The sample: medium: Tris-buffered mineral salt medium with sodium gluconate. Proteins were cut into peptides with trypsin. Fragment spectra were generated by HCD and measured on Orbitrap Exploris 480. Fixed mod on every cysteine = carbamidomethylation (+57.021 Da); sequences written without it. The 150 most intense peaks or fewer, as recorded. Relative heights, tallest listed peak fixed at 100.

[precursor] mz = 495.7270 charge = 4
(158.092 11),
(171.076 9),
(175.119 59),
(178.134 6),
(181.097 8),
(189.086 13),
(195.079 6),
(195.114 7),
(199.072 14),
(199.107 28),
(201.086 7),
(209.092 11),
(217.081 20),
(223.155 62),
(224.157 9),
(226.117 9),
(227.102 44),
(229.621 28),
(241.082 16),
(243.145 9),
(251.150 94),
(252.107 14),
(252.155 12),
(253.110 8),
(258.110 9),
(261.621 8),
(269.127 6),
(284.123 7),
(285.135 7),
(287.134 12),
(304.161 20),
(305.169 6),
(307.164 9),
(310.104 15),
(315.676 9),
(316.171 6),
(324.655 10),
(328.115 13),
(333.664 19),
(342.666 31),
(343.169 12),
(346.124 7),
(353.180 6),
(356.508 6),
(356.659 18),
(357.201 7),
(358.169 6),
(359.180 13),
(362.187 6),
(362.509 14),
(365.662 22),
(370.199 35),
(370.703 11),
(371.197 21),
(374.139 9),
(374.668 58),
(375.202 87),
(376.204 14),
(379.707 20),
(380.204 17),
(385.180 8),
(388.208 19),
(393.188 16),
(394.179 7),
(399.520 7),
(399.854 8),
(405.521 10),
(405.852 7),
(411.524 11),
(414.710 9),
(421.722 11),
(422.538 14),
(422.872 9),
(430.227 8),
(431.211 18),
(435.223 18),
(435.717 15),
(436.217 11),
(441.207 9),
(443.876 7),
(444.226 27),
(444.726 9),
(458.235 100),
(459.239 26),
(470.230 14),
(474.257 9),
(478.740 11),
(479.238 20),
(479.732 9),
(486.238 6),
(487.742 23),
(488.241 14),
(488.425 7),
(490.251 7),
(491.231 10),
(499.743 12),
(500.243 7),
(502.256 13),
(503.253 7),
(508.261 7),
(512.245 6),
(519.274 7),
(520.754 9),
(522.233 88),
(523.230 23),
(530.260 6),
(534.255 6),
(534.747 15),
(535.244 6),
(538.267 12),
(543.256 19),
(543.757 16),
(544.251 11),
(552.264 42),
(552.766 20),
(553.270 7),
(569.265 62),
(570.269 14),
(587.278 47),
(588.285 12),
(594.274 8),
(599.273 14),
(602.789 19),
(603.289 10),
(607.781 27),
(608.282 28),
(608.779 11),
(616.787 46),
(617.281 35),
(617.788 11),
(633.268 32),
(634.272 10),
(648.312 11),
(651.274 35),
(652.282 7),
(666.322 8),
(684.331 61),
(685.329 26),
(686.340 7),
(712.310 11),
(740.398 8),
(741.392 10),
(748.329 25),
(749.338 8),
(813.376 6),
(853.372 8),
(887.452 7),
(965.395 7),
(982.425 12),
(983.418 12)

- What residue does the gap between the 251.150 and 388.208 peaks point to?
  That is a gap of 137.058, so it matches histidine (H) (residue mass 137.059).

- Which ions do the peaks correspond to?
  175.12: y1+ +R, 304.16: y2+ +E, 375.20: y3+ +A, 522.23: y4+ +M(ox), 261.62: y4++, 651.27: y5+ +E, 748.33: y6+ +P, 374.67: y6++, 251.15: b2+ +HL, 388.21: b3+ +H, 502.26: b4+ +N, 315.68: b5++ +K, 379.71: b6++ +Q, 887.45: b7+ +E, 444.23: b7++, 487.74: b8++ +S, 552.26: b9++ +E, 616.79: b10++ +E, 411.52: b10+++, 443.88: b11+++ +P, 158.09: y1-NH3+, 287.13: y2-NH3+, 358.17: y3-NH3+, 458.24: y4-CH4SO+, 229.62: y4-CH4SO++, 587.28: y5-CH4SO+, 633.27: y5-H2O+, 684.33: y6-CH4SO+, 342.67: y6-CH4SO++, 365.66: y6-H2O++, 813.38: y7-CH4SO+, 370.20: b3-H2O+, 307.16: b5-NH3++, 740.40: b6-H2O+, 371.20: b6-NH3++, 435.22: b7-H2O++, 435.72: b7-NH3++, 478.74: b8-H2O++, 543.26: b9-H2O++, 607.78: b10-H2O++, 223.16: a2+, 474.26: a4+, 491.23: parent-H2O++++, 189.09: internal-ES-CO, 199.07: internal-ES-H2O, 199.11: internal-EP-CO, 201.09: internal-AE, 209.09: internal-EP-H2O, 217.08: internal-ES, 227.10: internal-EP, 243.15: internal-NK, 252.11: internal-HN, 258.11: internal-QE, 328.12: internal-ESE-H2O, 346.12: internal-ESE, 374.14: internal-PEM(ox), 380.20: internal-HNK, 500.24: internal-NKQE, 508.26: internal-HNKQ, 224.16: a2+ isotope, 252.16: b2+ isotope, 343.17: y6-CH4SO++ isotope, 376.20: y3+ isotope, 436.22: b7-NH3++ isotope, 444.73: b7++ isotope, 459.24: y4-CH4SO+ isotope, 488.24: b8++ isotope, 543.76: b9-H2O++ isotope, 552.77: b9++ isotope, 553.27: b9++ 2nd isotope, 588.29: y5-CH4SO+ isotope, 608.28: b10-H2O++ isotope, 608.78: b10-H2O++ 2nd isotope, 634.27: y5-H2O+ isotope, 652.28: y5+ isotope, 685.33: y6-CH4SO+ isotope, 749.34: y6+ isotope

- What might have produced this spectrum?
  HLHNKQESEEPEM(ox)AER, 99%

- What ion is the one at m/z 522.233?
  Assignment for m/z 522.233: y4+, i.e. the last 4 residues (MAER), charge 1+.